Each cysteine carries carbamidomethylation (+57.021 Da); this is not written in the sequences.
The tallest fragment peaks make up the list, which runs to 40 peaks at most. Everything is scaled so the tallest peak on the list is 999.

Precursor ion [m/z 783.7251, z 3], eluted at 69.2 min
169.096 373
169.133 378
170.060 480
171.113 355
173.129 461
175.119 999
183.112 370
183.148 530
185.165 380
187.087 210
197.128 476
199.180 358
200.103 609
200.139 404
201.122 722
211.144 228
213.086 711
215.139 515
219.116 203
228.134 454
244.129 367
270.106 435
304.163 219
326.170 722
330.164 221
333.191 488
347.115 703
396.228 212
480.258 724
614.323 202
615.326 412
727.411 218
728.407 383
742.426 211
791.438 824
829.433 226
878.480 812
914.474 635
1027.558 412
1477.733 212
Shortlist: {"WCVLAKDPDDGTLSPTIFWK": "90%"}
PTMs: only the fixed ones
Formula: C109H161N25O31S
Theoretical neutral mass: 2348.1511 Da
Precursor mass error: +1.0 ppm
Explained intensity: 21%
Cleavages seen: 5 of 19
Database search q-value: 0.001
Protein: Type III pantothenate kinase (PHATRDRAFT_50570, B7GEI7)
Position in protein: 39-58
Organism: Phaeodactylum tricornutum
Order not fixed by the main ion series: W1-C2, V3-L13, P15-I17, W19-K20
Fragment matches: 333.19 = y2+ +WK, 480.26 = y3+ +F, 791.44 = y6+ +PTI, 396.23 = y6++, 878.48 = y7+ +S, 347.12 = b2+ +WC

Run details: The biological material was derived from Phaeodactylum tricornutum. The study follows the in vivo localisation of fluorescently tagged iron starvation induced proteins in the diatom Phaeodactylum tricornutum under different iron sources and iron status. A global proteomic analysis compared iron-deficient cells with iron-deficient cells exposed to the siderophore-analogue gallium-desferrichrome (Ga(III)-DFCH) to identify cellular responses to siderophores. Sample conditions: material: cells. The proteins were cleaved with trypsin. The instrument used was Q Exactive Plus.